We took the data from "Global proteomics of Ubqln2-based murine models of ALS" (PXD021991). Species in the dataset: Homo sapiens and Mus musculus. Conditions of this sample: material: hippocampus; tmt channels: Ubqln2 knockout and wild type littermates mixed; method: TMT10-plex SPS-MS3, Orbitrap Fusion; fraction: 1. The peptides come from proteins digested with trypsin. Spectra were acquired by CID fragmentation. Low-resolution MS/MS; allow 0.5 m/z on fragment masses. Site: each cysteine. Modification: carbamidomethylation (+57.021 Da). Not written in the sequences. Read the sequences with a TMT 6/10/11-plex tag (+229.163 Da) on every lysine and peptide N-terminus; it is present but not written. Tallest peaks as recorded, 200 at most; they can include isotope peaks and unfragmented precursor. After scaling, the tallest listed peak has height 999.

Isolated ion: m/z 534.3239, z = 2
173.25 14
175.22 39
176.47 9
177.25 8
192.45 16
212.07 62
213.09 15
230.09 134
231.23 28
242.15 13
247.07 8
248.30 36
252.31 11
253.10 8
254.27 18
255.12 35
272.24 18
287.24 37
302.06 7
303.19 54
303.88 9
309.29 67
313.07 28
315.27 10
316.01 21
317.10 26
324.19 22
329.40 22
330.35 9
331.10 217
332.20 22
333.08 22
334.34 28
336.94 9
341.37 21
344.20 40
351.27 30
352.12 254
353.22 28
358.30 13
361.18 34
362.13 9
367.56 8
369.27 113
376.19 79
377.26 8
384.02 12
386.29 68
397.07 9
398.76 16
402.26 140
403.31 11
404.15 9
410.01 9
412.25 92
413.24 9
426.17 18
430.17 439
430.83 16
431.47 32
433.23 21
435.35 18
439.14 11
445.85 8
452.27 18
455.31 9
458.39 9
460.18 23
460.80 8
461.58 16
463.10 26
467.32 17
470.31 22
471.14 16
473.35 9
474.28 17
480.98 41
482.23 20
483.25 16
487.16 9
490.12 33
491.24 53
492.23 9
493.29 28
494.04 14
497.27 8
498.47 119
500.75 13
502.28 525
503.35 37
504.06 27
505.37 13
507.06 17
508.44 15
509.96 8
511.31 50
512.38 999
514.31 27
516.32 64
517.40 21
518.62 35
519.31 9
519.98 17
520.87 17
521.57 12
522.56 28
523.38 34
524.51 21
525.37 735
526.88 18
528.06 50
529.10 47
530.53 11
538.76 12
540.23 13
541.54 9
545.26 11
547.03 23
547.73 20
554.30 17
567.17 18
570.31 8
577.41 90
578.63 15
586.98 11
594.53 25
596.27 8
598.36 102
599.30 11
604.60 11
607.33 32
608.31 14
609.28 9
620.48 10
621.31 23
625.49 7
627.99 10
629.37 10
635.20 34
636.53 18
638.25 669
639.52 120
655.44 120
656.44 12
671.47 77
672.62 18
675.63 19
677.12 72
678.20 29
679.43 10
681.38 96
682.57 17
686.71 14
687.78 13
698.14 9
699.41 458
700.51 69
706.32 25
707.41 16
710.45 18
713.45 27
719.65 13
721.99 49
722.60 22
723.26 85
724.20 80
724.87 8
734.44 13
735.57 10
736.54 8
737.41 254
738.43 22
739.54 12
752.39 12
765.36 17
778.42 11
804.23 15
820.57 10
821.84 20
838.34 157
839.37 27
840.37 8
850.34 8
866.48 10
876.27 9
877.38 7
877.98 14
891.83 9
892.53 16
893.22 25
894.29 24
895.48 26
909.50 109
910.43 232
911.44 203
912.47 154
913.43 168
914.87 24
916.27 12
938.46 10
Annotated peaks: y1 +R 175.22, y3 +PP 369.27, y4 +T 470.31, y6 +PA 638.25, y7 +V 737.41, b1 +T 331.10, b2 +V 430.17, b4 +PA 598.36, b5 +T 699.41, y3-NH3 352.12, y5-H2O 523.38, b2-H2O 412.25, b5-H2O 681.38, a1 303.19, a2 402.26, precursor-H2O²⁺ 525.37, y3-NH3 iso1 353.22, b2-H2O iso1 413.24, b4 iso1 599.30, b5-H2O iso1 682.57, b5 iso1 700.51, y7 iso1 738.43
Call: TVPATPPR, probability 0.99
Modified residues: only the fixed ones
Formula: C45[13C]4H83N12[15N]O13
Calculated monoisotopic mass: 1066.6338 Da
Explained intensity: 37%
Bonds covered: 5 of 7
Taxon: Mus musculus
Order not fixed by the main ion series: P3-A4